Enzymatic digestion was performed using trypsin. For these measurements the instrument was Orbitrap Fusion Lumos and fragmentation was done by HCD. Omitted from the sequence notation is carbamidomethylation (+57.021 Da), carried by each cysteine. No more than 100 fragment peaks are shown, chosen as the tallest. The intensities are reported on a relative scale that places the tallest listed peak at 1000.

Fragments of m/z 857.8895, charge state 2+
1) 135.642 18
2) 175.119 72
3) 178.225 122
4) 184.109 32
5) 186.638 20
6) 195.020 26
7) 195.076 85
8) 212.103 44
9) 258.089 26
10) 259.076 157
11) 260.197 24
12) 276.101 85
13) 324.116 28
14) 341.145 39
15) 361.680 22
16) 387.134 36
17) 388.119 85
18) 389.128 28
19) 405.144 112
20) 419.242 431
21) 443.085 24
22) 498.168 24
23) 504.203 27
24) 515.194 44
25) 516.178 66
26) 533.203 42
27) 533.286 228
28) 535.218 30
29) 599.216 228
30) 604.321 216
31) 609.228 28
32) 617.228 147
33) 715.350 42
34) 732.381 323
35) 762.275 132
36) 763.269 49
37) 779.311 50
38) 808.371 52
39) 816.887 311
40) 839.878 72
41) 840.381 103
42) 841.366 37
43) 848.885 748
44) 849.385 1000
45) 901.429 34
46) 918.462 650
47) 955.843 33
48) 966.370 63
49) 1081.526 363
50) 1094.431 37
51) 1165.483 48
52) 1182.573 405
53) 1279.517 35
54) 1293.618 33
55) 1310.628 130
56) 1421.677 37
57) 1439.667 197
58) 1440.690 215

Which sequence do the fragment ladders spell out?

Converting the precursor at m/z 857.8895 (2+) to neutral mass gives 1713.764 Da.

The y ions, taken from the C-terminus, build up from water plus a proton (19.018):
y1 175.119: +156.101 = R
y3 419.242: +244.123 = maybe F + P, or L/I + M; order not shown
y4 533.286: +114.044 = N
y5 604.321: +71.035 = A
y6 732.381: +128.060 = Q
y7 918.462: +186.081 = W
y8 1081.526: +163.064 = Y
y9 1182.573: +101.047 = T
y10 1310.628: +128.055 = Q
y11 1439.667: +129.039 = E
Difference between MH+ and the last y ion: 275.10 = maybe M(+15.99) + Q; order not shown

In the b series, reading runs from the N-terminus and begins at a proton (1.007):
b2 276.101: +275.094 = maybe M(+15.99) + Q; order not shown
b3 405.144: +129.043 = E
b4 533.203: +128.059 = Q

So far the sequence reads (275.094 Da)EQTYWQAN(244.123 Da)R, with masses in place of the unread parts.

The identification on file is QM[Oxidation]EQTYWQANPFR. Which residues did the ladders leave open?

- QM[Oxidation]: calculated 275.094, observed 275.094
- PF: calculated 244.121, observed 244.123
The peptide's calculated mass is 1713.757 Da.

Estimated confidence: 99%
Explained peaks:
mz,ion
175.119,y(1)
212.103,b(2)-CH4SO
258.089,b(2)-H2O
259.076,b(2)-NH3
276.101,b(2)
341.145,b(3)-CH4SO
387.134,b(3)-H2O
388.119,b(3)-NH3
405.144,b(3)
419.242,y(3)
515.194,b(4)-H2O
516.178,b(4)-NH3
533.203,b(4)
533.286,y(4)
604.321,y(5)
617.228,b(5)-NH3
715.350,y(6)-NH3
732.381,y(6)
779.311,b(6)-H2O
848.885,p-H2O++
849.385,p-NH3++
901.429,y(7)-NH3
918.462,y(7)
966.370,b(7)-NH3
1081.526,y(8)
1094.431,b(8)-NH3
1182.573,y(9)
1279.517,b(10)-NH3
1293.618,y(10)-NH3
1310.628,y(10)
1421.677,y(11)-H2O
1439.667,y(11)